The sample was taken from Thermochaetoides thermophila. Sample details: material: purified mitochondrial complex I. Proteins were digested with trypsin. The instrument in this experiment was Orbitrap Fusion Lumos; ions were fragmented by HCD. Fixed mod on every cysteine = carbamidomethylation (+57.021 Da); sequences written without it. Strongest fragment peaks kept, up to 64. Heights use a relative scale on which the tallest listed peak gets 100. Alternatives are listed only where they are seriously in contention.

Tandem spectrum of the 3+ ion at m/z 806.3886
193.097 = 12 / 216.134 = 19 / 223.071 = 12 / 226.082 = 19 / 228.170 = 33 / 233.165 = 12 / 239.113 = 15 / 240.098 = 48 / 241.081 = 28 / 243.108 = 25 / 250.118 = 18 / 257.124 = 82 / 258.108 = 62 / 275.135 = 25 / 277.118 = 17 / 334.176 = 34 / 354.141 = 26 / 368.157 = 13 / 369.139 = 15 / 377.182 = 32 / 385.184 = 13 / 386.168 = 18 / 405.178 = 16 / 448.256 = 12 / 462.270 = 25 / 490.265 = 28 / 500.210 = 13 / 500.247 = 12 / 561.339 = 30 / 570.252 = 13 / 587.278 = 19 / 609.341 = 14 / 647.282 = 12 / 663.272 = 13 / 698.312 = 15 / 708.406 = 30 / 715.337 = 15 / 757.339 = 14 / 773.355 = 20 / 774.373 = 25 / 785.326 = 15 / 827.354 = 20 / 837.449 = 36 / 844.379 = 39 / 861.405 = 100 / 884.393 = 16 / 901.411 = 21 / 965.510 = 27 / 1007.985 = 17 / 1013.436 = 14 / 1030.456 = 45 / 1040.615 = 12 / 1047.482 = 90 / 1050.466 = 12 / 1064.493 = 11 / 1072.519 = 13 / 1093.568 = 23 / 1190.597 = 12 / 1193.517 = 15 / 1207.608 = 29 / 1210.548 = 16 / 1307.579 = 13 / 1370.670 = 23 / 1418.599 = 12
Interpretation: VKGYLFEQQNYWSKENQQQ
Probability correct: 99%
Molecular formula: C109H157N29O34
Precursor error: -0.3 ppm
Share of listed intensity explained: 62%
Backbone bonds with an ion: 13 of 18
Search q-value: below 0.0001
Assigned peaks:
- y2, 275.14
- y6, 774.37
- y7, 861.41
- y8, 1047.48
- y9, 1210.55
- b2, 228.17
- b4, 448.26
- b5, 561.34
- b6, 708.41
- b7, 837.45
- b8, 965.51
- b9, 1093.57
- b10, 1207.61
- b11, 1370.67
- b16++, 1007.99
- y2-H2O, 257.12
- y2-NH3, 258.11
- y3-H2O, 385.18
- y3-NH3, 386.17
- y4-NH3, 500.21
- y7-NH3, 844.38
- y8-NH3, 1030.46
- y9-NH3, 1193.52
- SK internal, 216.13
- QN internal, 243.11
- FE internal, 277.12
- GYL internal, 334.18
- FEQ internal, 405.18
- KGYL internal, 462.27
- KENQ internal, 500.25